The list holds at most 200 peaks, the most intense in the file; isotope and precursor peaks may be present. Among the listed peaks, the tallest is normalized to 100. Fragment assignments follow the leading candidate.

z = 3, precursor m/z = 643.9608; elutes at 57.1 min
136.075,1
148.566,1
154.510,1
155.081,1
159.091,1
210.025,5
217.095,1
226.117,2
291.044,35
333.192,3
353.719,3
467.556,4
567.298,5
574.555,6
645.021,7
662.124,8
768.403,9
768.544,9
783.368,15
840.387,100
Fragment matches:
  155.081 internal-PG
  159.091 Imm-W
  226.117 internal-PGA
  333.192 y2
  567.298 y4
  783.368 y6
  840.387 y7
Possible peptides:
1. FDGSDLMPGAVGTDSFWK | 0.60
2. another sequence or form | 0.40
Measured neutral mass: 1928.861 Da

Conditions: Taxonomy: Clavibacter nebraskensis NCPPB 2581. Sample details: material: bacterial secretome; strain: DOAB232 (weakly aggressive); medium: tomato xylem sap (non-host). Proteins were proteolysed with trypsin. Analysis was carried out on Q Exactive.